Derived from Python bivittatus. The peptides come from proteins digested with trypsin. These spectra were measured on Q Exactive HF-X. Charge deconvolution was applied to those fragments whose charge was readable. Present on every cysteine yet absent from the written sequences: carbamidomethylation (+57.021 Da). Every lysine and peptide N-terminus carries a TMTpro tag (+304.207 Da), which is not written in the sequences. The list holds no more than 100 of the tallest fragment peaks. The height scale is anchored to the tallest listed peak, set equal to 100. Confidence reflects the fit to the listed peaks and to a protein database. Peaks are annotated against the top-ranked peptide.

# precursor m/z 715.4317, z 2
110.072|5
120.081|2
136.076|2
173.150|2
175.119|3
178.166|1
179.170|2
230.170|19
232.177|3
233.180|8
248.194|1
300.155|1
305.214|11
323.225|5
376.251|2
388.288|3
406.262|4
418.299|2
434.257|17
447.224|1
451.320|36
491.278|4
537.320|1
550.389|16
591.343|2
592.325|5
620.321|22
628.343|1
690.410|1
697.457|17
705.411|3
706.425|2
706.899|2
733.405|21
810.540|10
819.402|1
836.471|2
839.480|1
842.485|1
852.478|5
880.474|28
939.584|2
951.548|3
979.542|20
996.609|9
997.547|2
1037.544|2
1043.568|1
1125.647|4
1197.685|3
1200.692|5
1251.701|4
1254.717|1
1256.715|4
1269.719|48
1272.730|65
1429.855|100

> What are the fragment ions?
y1 +K at 451.32, y2 +V at 550.39, y3 +F at 697.46, y4 +L at 810.54, y5 +E at 939.58, y6 +G at 996.61, b1 +E at 434.26, b2 +G at 491.28, b3 +E at 620.32, b4 +L at 733.41, b5 +F at 880.47, b6 +V at 979.54, a1 at 406.26, a3 at 592.33, a4 at 705.41, a5 at 852.48, a6 at 951.55, precursor-H2O 2+ at 706.43, precursor at 1429.86, internal GEL at 300.16, internal GELF at 447.22, imm. F at 120.08, cleaved tag at 305.21

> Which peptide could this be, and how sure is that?
EGELFVK [near certain, 99%]

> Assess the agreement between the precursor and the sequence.
m/z (calc) = 715.4310; error = +1.0 ppm.

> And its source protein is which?
Malonate--CoA ligase ACSF3, mitochondrial (ACSF3, A0A9F5MUZ1), residues 453 to 459.

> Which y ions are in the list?
y1, y2, y3, y4, y5 and y6.

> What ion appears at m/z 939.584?
m/z 939.584 represents y5, namely the last 5 residues (ELFVK), charge 1+.